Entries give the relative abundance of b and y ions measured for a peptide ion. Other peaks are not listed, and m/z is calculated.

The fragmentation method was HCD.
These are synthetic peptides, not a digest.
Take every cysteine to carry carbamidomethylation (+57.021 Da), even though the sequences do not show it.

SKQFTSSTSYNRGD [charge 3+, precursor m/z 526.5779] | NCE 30
134.045		5 y1,
216.134		21 b2,
296.658		3 b5++,
312.640		6 y5++,
340.174		3 b6++,
344.193		8 b3,
347.167		6 y3,
356.156		6 y6++,
406.680		6 y7++,
461.210		58 y4,
491.261		7 b4,
592.309		8 b5,
624.274		75 y5,
679.341		12 b6,
711.306		100 y6,
766.373		8 b7,
812.353		30 y7,
899.385		11 y8,
986.417		8 y9

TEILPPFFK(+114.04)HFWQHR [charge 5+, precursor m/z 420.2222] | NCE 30
175.119		31 y1,
231.098		100 b2,
312.178		14 y2,
344.182		79 b3,
387.196		18 y5++,
440.236		22 y3,
455.725		19 y6++,
457.266		19 b4,
515.262		22 y10+++,
547.613		7 y11+++,
554.318		7 b5,
576.794		9 y7++,
626.316		44 y4,
650.328		41 y8++,
723.863		39 y9++,
772.389		13 y10++,
773.384		39 y5,
910.443		29 y6

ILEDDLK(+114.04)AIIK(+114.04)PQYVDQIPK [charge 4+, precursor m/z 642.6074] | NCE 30
147.113		6 y1,
227.175		36 b2,
244.166		48 y2,
471.245		7 b4,
485.308		10 y4,
544.293		53 y9++,
586.272		19 b5,
600.335		19 y5,
665.362		44 y10++,
699.404		24 y6,
721.904		17 y11++,
738.071		2 y17+++,
775.421		4 b18+++,
778.446		6 y12++,
781.085		6 y18+++,
813.964		13 y13++,
818.779		4 y19+++,
862.467		28 y7,
935.033		6 y14++,
941.494		5 b7,
984.544		3 b15++,
990.525		6 y8,
1012.531		18 b8,
1087.578		100 y9,
1106.602		3 y17++,
1125.615		13 b9,
1238.699		3 b10,
1329.716		4 y10

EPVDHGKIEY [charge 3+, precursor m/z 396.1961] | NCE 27
182.081		38 y1,
311.124		2 y2,
373.695		38 y6++,
424.208		2 y3,
431.209		100 y7++,
438.732		8 b8++,
480.743		65 y8++,
503.254		2 b9++,
529.269		15 y9++,
552.303		2 y4,
609.324		24 y5,
746.383		8 y6,
861.410		3 y7,
876.457		2 b8

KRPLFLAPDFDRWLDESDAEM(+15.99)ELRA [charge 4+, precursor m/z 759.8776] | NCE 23
246.156		14 y2,
285.203		4 b2,
318.163		6 y5++,
321.708		2 b5++,
359.240		8 y3,
378.250		15 b6++,
382.684		6 y6++,
413.769		100 b7++,
418.203		11 y7++,
462.295		4 b8++,
488.283		10 y4,
585.995		3 b14+++,
624.337		5 b15+++,
635.318		25 y5,
642.409		7 b5,
667.351		8 b16+++,
696.362		8 b17+++,
734.704		31 b18+++,
737.660		96 y18+++,
755.493		10 b6,
758.383		11 b19+++,
761.339		10 y19+++,
764.361		23 y6,
801.397		12 b20+++,
826.530		58 b7,
835.398		13 y7,
850.409		9 b21+++,
878.488		9 b14++,
893.423		9 b22+++,
926.413		3 y15++,
931.118		5 b23+++,
936.002		8 b15++,
950.425		7 y8,
999.947		12 y16++,
1000.523		14 b16++,
1057.460		6 y17++,
1101.553		21 b18++,
1105.987		82 y18++,
1137.071		10 b19++,
1141.505		9 y19++,
1166.499		3 y10,
1198.047		3 y20++,
1201.592		3 b20++

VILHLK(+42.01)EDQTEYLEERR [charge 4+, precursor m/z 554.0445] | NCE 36
166.114		14 y2++,
175.119		18 y1,
213.160		13 b2,
230.635		3 y3++,
331.220		11 y2,
351.698		3 y5++,
433.230		19 y6++,
438.271		2 b7++,
460.263		7 y3,
463.303		6 b4,
497.751		11 y7++,
548.275		24 y8++,
576.387		2 b5,
589.305		3 y4,
612.304		38 y9++,
629.978		66 y14+++,
667.673		16 y15+++,
669.818		22 y10++,
705.367		7 y16+++,
734.339		29 y11++,
746.492		5 b6,
819.392		71 y12++,
865.453		2 y6,
875.934		100 y13++,
944.463		16 y14++,
990.562		3 b8